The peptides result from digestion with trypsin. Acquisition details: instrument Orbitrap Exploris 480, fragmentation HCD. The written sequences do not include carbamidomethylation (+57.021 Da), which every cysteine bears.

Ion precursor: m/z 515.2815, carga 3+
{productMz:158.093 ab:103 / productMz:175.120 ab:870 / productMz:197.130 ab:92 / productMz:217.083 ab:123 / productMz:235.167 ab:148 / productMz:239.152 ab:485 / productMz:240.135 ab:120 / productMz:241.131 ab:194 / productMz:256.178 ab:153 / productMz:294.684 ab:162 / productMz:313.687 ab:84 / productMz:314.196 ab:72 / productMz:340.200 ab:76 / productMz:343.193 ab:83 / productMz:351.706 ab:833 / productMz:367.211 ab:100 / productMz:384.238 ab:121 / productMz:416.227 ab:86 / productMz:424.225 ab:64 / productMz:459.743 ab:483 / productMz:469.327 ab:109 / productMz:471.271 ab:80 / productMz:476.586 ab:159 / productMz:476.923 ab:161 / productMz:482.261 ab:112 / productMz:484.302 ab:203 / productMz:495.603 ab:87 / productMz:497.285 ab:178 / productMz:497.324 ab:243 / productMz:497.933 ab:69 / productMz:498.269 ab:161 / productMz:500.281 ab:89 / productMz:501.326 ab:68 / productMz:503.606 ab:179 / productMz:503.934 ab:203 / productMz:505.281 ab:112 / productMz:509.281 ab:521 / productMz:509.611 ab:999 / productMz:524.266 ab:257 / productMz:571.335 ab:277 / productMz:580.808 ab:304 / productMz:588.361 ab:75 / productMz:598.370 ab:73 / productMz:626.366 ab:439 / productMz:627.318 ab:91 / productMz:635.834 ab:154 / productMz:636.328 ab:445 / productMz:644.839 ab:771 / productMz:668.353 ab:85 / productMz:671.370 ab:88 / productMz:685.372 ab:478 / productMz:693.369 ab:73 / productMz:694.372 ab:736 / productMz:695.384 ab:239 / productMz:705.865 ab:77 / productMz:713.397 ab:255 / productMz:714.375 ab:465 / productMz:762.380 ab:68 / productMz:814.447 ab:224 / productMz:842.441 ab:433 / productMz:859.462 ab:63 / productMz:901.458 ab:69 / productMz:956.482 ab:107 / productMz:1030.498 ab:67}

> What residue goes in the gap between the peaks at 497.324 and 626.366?
gap=129.042; residue=glutamate (E); residue mass=129.043

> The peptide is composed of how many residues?
Length: 13 residues.

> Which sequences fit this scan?
VRQLESENSGLRR
Est. probability: 0.99

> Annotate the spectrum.
158.093: y1-17
175.120: y1
217.083: int. ES
239.152: b2-17
256.178: b2
294.684: y5^2
313.687: b5^2
314.196: y2-17
343.193: y6-17^2
351.706: y6^2
367.211: b3-17
384.238: b3
416.227: y7^2
459.743: y8^2
469.327: a4
482.261: y12^3
484.302: y4-17
497.324: b4
501.326: y4
509.281: precursor-18^3
509.611: precursor-17^3
524.266: y9^2
571.335: y5-17
580.808: y10^2
588.361: y5
598.370: a5
626.366: b5
635.834: y11-18^2
636.328: y11-17^2
644.839: y11^2
685.372: b12^2
695.384: b6-18
713.397: b6
714.375: y12-17^2
814.447: a7
842.441: b7
901.458: y8-17
956.482: b8
1030.498: y9-17